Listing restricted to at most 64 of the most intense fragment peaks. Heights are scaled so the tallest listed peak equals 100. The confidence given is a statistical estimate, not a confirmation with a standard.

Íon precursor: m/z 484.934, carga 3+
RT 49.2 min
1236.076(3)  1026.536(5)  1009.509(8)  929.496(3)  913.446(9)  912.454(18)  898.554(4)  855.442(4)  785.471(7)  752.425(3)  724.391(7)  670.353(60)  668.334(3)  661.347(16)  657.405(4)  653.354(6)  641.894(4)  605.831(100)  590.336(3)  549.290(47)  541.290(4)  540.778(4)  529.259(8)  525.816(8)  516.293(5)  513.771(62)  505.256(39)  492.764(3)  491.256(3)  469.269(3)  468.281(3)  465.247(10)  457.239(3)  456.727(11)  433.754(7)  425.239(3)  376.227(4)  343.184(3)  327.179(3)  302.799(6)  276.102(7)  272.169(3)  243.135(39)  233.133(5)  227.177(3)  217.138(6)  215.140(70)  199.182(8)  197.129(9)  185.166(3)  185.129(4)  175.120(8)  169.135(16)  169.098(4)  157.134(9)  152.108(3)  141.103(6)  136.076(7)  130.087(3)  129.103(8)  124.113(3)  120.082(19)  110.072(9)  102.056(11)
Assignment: LEIAPPFRPRPC(+57.02)
Estimated probability: 99%
Modified residues: carbamidomethylation on C12 | Theoretical neutral mass: 1451.7707 Da | Intensity explained: 73% | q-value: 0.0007 | Taxon: Mus musculus | Measured neutral mass: 1451.780 Da | Termini: one end was not made by the enzyme | Order not fixed by the main ion series: P6-F7, P9-R10, P11-C12
Marked peaks: 102.056: E immonium | 120.082: F immonium | 141.103: AP-CO internal | 157.134: IA-CO internal | 169.098: AP internal | 185.129: IA internal | 215.140: a2 | 243.135: b2 | 276.102: y2 | 343.184: y5 2+ | 456.727: y7-NH3 2+ | 465.247: y7 2+ | 505.256: y8-NH3 2+ | 513.771: y8 2+ | 529.259: y4 | 540.778: y9-NH3 2+ | 549.290: y9 2+ | 605.831: y10 2+ | 661.347: y11-H2O 2+ | 668.334: y5-NH3 | 670.353: y11 2+ | 912.454: y7-NH3 | 1009.509: y8-NH3 | 1026.536: y8

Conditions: The study covers Mus musculus and Rattus norvegicus. The digesting enzyme was trypsin. Fragmentation: HCD.